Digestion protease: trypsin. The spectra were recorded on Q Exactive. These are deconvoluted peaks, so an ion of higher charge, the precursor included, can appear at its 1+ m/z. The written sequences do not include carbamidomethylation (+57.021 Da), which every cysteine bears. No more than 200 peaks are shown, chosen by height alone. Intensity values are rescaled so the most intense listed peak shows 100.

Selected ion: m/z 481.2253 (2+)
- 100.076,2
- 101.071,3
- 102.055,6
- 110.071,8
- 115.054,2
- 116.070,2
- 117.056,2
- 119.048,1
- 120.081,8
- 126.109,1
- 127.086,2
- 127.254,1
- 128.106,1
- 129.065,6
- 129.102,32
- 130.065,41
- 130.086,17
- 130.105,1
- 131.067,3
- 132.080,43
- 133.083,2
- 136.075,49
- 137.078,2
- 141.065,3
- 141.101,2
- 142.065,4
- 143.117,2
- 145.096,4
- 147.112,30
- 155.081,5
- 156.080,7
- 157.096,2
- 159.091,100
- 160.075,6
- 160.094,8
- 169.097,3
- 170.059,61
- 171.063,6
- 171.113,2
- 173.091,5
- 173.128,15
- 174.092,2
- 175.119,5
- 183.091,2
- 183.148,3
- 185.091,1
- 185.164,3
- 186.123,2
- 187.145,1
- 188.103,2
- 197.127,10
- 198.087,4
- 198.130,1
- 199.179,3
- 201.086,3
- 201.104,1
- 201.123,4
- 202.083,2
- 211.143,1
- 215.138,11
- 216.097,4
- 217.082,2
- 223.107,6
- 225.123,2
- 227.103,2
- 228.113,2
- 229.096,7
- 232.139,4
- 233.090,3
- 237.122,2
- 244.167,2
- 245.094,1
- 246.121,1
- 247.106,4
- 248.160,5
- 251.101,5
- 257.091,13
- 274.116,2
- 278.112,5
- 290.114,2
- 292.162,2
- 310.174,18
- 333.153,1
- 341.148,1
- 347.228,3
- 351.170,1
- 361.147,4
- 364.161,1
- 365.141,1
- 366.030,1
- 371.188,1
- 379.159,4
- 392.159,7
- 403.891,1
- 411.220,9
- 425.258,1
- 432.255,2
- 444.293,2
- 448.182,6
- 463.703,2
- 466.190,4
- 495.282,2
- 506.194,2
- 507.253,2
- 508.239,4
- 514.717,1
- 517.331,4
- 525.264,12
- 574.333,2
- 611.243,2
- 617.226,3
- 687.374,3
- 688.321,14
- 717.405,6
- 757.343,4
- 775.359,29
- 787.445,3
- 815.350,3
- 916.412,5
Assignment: WSYNTYK
Confidence: 99%
PTMs: none
Formula: C46H60N10O13
Calculated mass: 960.4341 Da
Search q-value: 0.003
Precursor neutral mass: 960.436 Da
Ion assignments: y1 +K = 147.112, y2 +Y = 310.174, y3 +T = 411.220, y4 +N = 525.264, y5 +Y = 688.321, y6 +S = 775.359, b2 +WS = 274.116, y1-H2O = 129.102, y1-NH3 = 130.086, y2-H2O = 292.162, y4-H2O = 507.253, y4-NH3 = 508.239, y6-H2O = 757.343, a2 = 246.121, int YNT-H2O = 361.147, int SYN = 365.141, int YNT = 379.159, int SYNT = 466.190, imm(Y) = 136.075, imm(W) = 159.091, y1-H2O iso1 = 130.105, imm(Y) iso1 = 137.078, imm(W) iso1 = 160.094